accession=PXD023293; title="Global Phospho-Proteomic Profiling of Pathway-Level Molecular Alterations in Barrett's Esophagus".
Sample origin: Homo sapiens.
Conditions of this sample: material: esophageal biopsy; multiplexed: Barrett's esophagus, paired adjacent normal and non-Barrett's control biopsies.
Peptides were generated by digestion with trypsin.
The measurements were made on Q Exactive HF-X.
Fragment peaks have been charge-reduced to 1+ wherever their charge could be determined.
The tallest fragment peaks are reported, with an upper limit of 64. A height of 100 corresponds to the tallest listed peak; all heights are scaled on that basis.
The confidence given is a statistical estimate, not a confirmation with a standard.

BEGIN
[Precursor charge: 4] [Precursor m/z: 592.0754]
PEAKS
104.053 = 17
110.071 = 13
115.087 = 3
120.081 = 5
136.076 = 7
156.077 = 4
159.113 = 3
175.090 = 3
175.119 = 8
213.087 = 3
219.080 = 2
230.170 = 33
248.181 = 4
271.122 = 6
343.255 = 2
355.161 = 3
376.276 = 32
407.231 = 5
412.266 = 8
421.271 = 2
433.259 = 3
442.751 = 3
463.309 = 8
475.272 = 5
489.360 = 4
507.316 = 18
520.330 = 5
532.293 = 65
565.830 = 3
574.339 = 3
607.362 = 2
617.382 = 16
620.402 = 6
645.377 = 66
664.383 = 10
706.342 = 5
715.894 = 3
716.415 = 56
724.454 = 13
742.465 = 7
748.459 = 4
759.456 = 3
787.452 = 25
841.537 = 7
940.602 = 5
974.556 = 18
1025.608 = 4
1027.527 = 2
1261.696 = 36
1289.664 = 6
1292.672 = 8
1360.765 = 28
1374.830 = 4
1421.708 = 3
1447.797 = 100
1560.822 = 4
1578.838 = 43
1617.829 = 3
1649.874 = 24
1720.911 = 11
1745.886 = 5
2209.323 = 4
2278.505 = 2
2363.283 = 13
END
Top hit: [TMT6plex]-SGTGIAAMSVMRPEQIMK[TMT6plex], probability 99%
PTMs: a TMT 6/10/11-plex tag on the N-terminus and a TMT 6/10/11-plex tag on K18 | Chemical formula: C95[13C]8H179N25[15N]2O29S3 | Intensity explained: 76% | Cleavages seen: 14 of 17 | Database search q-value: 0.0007 | Protein's organism: Homo sapiens
Fragment annotation:
immonium M: 104.053
int(MS): 219.080
intact tag: 230.170
int(PEQ): 355.161
y(1): 376.276
b(3): 475.272
y(2): 507.316
b(4): 532.293
y(7)²⁺: 565.830
a(5): 617.382
y(3): 620.402
b(5): 645.377
y(10)-NH3²⁺: 715.894
b(6): 716.415
y(4): 748.459
a(7): 759.456
b(7): 787.452
y(6): 974.556
y(8): 1261.696
y(9): 1360.765
y(10): 1447.797
y(11)-H2O: 1560.822
y(11): 1578.838
b(14): 1617.829
y(12): 1649.874
y(13): 1720.911
b(15): 1745.886